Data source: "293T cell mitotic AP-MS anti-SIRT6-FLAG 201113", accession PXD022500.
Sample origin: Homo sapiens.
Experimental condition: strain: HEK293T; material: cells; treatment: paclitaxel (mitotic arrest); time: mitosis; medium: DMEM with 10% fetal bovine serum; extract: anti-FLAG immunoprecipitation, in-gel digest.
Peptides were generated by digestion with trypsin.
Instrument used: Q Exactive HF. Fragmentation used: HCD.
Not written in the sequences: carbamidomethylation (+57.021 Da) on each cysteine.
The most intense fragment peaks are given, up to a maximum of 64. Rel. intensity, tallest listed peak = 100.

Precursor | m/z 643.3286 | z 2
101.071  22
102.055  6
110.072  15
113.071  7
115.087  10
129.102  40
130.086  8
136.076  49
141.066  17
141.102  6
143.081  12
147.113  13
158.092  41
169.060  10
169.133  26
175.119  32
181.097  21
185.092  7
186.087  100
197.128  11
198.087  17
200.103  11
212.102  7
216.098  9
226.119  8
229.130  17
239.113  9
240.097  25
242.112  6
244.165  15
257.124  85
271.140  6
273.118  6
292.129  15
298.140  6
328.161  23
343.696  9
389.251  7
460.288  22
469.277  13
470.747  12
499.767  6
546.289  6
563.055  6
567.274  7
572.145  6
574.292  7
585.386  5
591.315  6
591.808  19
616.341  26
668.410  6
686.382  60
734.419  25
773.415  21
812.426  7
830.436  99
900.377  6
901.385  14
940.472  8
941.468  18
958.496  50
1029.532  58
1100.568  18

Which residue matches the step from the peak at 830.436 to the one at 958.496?
The spacing comes out at 128.060. That corresponds to glutamine (Q), residue mass 128.059.

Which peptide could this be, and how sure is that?
- NAAAQGSPEATLR (prob. 99%)

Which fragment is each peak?
101.071 = immonium Q, 102.055 = immonium E, 115.087 = int AA-CO, 143.081 = int AA, 158.092 = a2, 169.060 = b2-NH3, 175.119 = y1, 185.092 = int SP, 186.087 = b2, 200.103 = int AQ, 229.130 = a3, 239.113 = b3-H2O, 240.097 = b3-NH3, 242.112 = int GSP, 257.124 = b3, 271.140 = int AAQ, 273.118 = int QGS, 298.140 = int PEA, 328.161 = b4, 343.696 = y6(2+), 389.251 = y3, 460.288 = y4, 470.747 = y9-H2O(2+), 686.382 = y6, 773.415 = y7, 812.426 = y8-H2O, 830.436 = y8, 941.468 = y9-NH3, 958.496 = y9, 1029.532 = y10, 1100.568 = y11

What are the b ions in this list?
b2, b3 and b4.

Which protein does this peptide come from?
Separin (ESPL1, Q14674), residues 107 to 119.